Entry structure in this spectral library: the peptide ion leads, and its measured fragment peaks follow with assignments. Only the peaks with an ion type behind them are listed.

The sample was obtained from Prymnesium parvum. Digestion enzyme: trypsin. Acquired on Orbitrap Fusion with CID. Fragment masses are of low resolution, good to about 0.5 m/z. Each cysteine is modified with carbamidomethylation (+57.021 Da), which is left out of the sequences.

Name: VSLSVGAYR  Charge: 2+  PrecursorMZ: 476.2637
#1 [159.2, 5.4] a_2
#2 [175.1, 2.7] y_1
#3 [187.1, 15.7] b_2
#4 [282.2, 19.7] b_3-H2O
#5 [300.2, 3.8] b_3
#6 [338.2, 8.6] y_2
#7 [369.2, 16.0] b_4-H2O
#8 [383.2, 13.4] y_7++
#9 [387.2, 16.8] b_4
#10 [409.2, 10.1] y_3
#11 [466.3, 100.0] y_4
#12 [486.3, 14.2] b_5
#13 [525.3, 2.4] b_6-H2O
#14 [543.3, 2.4] b_6
#15 [565.3, 29.7] y_5
#16 [614.4, 2.5] b_7
#17 [652.4, 48.2] y_6
#18 [765.5, 44.0] y_7
#19 [852.5, 10.1] y_8
Est. probability: 0.99

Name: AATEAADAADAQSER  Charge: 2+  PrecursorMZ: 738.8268
#1 [244.1, 30.2] b_3
#2 [391.1, 70.9] y_3
#3 [519.2, 59.5] y_4
#4 [630.2, 25.1] b_7
#5 [667.8, 27.0] y_13++
#6 [683.3, 37.0] b_8-H2O
#7 [701.2, 40.7] b_8
#8 [705.4, 100.0] y_6
#9 [729.9, 47.0] prec-H2O++
#10 [754.4, 40.0] b_9-H2O
#11 [776.5, 79.7] y_7
#12 [847.3, 30.9] y_8
#13 [962.4, 76.0] y_9
#14 [1033.3, 55.6] y_10
#15 [1086.5, 50.6] b_12
Est. probability: 0.99

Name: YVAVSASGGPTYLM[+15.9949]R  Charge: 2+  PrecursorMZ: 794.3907
#1 [235.1, 8.8] a_2
#2 [263.2, 15.5] b_2
#3 [322.2, 6.9] y_2
#4 [334.2, 25.8] b_3
#5 [405.3, 13.3] a_4
#6 [433.3, 18.8] b_4
#7 [435.3, 36.6] y_3
#8 [492.3, 11.7] a_5
#9 [502.2, 6.8] b_5-H2O
#10 [520.2, 9.8] b_5
#11 [573.3, 10.8] b_6-H2O
#12 [591.4, 16.9] b_6
#13 [598.4, 14.1] y_4
#14 [627.8, 12.1] y_12++
#15 [660.3, 13.5] b_7-H2O
#16 [663.3, 19.1] y_13++
#17 [678.3, 18.8] b_7
#18 [699.3, 7.8] y_5
#19 [717.4, 9.3] b_8-H2O
#20 [735.4, 9.7] b_8
#21 [785.4, 32.1] prec-H2O++
#22 [853.5, 52.7] y_7
#23 [910.5, 81.7] y_8
#24 [972.5, 3.9] b_11-H2O
#25 [979.5, 3.9] y_9-H2O
#26 [990.6, 8.6] b_11
#27 [997.5, 73.8] y_9
#28 [1068.6, 28.3] y_10
#29 [1135.6, 15.1] b_12-H2O
#30 [1137.6, 7.3] y_11-H2O
#31 [1153.5, 20.6] b_12
#32 [1155.6, 100.0] y_11
#33 [1254.6, 6.2] y_12
#34 [1266.6, 6.0] b_13
#35 [1325.6, 10.8] y_13
#36 [1413.6, 4.4] b_14
Est. probability: 0.98